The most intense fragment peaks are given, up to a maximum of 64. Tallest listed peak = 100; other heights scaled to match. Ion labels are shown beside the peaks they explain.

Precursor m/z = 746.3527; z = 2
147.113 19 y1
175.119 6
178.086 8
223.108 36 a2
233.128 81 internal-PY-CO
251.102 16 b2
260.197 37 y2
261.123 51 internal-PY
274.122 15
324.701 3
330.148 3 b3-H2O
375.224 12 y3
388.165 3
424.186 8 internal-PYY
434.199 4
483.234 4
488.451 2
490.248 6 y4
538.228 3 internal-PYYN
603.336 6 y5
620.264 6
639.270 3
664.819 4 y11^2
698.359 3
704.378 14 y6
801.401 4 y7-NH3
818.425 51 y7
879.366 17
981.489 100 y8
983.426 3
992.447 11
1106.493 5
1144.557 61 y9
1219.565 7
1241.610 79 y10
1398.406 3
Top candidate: YSPYYNTIDDLK 99%
Modified residues: none
Molecular formula: C69H98N14O23
Calculated mass: 1490.6929 Da
Intensity explained: 85%
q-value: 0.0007
Source protein: Keratin, type I cytoskeletal 9 (KRT9, P35527)
Position in protein: 201-212
Protein's organism: Homo sapiens
Observed mass: 1490.691 Da
Specificity: one end was not made by the enzyme
Residues whose order the peaks leave open: none

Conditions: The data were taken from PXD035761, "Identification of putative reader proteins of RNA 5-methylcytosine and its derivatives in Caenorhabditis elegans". Sample source (organism): Caenorhabditis elegans. Enzyme used for proteolysis: trypsin. Data acquired on Q Exactive. Where isotope peaks gave a fragment's charge, it was converted to its singly charged m/z.